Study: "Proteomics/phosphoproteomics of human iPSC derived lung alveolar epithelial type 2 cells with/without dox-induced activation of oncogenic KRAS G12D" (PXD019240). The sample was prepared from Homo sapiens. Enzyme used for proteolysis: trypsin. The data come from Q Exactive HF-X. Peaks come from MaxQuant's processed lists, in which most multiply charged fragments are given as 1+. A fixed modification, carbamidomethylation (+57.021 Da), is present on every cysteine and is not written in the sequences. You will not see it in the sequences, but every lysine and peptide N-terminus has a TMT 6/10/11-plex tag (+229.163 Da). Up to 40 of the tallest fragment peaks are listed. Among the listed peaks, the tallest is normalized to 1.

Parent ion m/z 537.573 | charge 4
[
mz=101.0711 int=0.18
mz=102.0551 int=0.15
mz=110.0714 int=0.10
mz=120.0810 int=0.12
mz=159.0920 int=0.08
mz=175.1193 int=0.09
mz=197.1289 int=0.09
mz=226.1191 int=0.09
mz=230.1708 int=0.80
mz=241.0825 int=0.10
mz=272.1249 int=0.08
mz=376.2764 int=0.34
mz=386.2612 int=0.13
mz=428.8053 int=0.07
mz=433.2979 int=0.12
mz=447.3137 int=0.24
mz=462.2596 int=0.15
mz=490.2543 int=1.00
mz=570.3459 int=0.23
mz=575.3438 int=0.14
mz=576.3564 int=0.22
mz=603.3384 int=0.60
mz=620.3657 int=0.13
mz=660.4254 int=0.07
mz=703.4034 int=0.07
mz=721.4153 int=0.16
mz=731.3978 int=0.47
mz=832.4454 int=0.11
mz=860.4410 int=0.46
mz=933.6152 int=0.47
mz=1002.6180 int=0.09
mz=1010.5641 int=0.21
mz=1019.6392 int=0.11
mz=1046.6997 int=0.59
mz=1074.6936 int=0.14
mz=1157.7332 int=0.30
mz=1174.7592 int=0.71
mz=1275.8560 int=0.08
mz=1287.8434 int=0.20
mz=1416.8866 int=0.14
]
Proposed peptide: MELQEIQLKEAK
Match confidence: possible, 50%
Could also be: MEIQEIQLKEAK (possible, 50%)
The I/L forms fit the peaks equally well.
Peak labels, taking the likeliest candidate: 376.2764 is y1, 447.3137 is y2, 576.3564 is y3, 933.6152 is y4, 1046.6997 is y5, 1174.7592 is y6, 1287.8434 is y7, 1416.8866 is y8, 490.2543 is b2, 603.3384 is b3, 731.3978 is b4, 860.4410 is b5, 1157.7332 is y6-NH3, 462.2596 is a2, 575.3438 is a3, 703.4034 is a4, 832.4454 is a5, 101.0711 is immonium Q, 102.0551 is immonium E, 230.1708 is cleaved tag